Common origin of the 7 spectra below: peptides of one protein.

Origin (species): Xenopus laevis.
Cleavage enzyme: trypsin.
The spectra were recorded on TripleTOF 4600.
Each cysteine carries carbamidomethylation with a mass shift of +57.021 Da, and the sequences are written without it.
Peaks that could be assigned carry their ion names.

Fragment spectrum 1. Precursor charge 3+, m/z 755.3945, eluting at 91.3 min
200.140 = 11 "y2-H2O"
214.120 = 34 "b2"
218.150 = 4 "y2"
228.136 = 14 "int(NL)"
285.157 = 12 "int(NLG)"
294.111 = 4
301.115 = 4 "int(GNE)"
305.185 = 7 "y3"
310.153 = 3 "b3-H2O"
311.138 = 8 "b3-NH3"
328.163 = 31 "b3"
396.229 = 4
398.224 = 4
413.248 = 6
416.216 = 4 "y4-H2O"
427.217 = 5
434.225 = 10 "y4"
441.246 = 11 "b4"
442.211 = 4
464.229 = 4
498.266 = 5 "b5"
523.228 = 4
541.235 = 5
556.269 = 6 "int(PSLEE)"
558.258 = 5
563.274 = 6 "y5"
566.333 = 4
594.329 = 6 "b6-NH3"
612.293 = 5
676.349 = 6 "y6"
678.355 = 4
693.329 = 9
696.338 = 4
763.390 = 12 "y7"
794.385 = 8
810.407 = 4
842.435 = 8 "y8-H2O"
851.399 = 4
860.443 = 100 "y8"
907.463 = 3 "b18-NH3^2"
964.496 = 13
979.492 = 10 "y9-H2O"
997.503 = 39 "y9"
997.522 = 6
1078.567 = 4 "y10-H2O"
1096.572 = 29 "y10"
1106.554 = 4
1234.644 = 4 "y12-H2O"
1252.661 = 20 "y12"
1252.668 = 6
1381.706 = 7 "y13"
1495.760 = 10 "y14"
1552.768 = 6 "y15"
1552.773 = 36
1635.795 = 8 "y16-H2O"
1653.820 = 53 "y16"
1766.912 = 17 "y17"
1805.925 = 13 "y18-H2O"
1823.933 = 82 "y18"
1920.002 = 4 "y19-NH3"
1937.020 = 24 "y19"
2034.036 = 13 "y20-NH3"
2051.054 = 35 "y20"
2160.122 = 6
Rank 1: NVNLGLTGNEGVVHPSLEESAK - near certain, 99%

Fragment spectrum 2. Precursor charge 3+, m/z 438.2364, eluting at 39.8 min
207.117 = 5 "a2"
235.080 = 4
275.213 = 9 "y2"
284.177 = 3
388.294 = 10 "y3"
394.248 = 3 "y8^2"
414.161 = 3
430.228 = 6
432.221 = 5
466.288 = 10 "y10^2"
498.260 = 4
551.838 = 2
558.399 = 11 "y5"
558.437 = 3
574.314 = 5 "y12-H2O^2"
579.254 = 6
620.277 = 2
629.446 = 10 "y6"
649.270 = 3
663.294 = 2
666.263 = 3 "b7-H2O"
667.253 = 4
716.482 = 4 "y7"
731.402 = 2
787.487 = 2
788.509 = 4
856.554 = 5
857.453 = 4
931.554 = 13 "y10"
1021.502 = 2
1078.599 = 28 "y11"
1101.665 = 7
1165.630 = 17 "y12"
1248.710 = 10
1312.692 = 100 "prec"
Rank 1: FSM[+15.9949]GSASAGIIKK - near certain, 99%

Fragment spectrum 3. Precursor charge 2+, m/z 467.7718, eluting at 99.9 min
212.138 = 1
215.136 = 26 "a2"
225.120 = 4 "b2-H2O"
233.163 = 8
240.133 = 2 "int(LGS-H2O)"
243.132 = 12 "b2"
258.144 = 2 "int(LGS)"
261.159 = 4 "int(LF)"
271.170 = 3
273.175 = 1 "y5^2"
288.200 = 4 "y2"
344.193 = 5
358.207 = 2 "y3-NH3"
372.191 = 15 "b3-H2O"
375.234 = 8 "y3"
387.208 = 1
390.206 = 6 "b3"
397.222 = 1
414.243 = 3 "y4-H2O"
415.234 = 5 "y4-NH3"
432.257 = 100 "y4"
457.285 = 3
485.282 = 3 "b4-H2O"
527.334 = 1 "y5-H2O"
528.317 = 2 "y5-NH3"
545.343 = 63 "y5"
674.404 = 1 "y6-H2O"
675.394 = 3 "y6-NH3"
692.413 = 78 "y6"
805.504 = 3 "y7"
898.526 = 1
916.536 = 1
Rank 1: ELFLGSIR - near certain, 99%

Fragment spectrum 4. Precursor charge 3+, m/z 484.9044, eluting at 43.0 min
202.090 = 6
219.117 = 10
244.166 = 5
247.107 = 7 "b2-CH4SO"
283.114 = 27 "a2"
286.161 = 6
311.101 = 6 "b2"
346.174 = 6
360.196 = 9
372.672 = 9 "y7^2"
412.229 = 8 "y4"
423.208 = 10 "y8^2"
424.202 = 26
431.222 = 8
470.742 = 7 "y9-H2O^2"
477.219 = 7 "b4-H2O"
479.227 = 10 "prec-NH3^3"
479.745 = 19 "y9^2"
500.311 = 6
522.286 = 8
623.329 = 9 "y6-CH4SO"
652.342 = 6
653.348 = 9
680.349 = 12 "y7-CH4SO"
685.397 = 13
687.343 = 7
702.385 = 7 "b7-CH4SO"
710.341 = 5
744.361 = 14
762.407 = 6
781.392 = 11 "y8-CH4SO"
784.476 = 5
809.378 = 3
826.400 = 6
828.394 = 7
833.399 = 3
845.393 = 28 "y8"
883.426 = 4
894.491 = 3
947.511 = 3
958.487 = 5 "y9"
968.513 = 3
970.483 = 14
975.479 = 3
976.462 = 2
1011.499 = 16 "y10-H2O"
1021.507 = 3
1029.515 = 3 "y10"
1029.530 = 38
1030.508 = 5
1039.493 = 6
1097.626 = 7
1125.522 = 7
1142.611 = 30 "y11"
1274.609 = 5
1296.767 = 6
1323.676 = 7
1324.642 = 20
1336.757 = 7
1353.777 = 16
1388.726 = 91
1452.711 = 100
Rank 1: M[+15.9949]YIALTGM[+15.9949]QHAGK - near certain, 99%

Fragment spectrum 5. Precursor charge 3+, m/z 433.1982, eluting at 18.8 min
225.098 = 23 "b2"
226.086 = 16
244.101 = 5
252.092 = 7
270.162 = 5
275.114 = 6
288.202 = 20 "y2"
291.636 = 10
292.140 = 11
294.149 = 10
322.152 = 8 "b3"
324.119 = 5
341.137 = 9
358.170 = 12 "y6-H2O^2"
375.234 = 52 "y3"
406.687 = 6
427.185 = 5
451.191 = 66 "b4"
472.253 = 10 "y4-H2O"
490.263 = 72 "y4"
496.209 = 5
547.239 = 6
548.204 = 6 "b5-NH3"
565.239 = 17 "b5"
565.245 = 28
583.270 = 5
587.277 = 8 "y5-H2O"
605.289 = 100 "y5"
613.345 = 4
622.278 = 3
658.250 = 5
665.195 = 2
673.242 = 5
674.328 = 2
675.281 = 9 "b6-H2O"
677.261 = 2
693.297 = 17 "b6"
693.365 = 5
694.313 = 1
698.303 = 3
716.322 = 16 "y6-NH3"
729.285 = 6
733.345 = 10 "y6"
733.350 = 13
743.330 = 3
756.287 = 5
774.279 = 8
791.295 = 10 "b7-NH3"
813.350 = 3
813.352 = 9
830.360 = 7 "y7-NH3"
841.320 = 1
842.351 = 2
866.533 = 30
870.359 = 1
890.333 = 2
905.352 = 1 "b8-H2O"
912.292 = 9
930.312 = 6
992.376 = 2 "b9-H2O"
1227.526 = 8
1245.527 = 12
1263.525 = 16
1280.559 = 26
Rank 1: HSPENQDDSIR - near certain, 99%

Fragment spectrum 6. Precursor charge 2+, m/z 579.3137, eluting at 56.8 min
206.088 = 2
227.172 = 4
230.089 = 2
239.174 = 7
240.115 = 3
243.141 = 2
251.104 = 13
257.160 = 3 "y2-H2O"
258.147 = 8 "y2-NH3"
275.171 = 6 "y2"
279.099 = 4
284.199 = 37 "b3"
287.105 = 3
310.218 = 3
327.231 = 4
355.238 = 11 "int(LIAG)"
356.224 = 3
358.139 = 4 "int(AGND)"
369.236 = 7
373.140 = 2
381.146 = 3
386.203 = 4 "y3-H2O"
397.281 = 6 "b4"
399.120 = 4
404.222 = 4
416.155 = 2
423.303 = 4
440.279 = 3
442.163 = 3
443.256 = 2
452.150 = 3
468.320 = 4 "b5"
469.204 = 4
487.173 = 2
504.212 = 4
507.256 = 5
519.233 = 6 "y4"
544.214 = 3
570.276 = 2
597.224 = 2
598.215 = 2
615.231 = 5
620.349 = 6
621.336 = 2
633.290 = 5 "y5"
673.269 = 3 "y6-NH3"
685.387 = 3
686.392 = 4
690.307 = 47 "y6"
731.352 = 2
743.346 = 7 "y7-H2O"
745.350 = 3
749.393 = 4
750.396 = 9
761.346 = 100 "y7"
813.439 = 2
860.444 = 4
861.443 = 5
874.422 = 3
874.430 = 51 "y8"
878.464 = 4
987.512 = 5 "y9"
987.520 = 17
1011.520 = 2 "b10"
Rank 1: GILIAGNDEQK - near certain, 99%

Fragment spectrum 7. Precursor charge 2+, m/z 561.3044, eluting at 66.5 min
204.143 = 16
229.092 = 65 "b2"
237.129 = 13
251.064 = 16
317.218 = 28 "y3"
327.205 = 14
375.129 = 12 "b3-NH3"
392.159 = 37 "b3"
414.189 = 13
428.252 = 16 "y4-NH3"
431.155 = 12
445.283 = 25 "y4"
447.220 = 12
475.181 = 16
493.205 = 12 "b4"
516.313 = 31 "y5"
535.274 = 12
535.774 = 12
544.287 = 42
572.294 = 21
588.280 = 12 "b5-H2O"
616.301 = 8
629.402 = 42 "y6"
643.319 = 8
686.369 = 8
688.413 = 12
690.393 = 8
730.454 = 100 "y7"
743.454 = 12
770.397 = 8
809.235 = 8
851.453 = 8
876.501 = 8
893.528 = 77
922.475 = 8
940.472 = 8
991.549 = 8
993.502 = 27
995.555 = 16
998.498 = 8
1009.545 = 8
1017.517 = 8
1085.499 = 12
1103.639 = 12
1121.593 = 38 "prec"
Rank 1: NNYTLAQLGK - near certain, 99%

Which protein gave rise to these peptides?
Complex I assembly factor ACAD9, mitochondrial (acad9.S, Q6DDF2).

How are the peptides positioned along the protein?
ELFLGSIR (43-50), GILIAGNDEQK (153-163), FSMGSASAGIIKK (306-318), MYIALTGMQHAGK (435-447), NVNLGLTGNEGVVHPSLEESAK (479-500), NNYTLAQLGK (580-589), HSPENQDDSIR (590-600).

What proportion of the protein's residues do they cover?
14% of the sequence (88 out of 622 residues).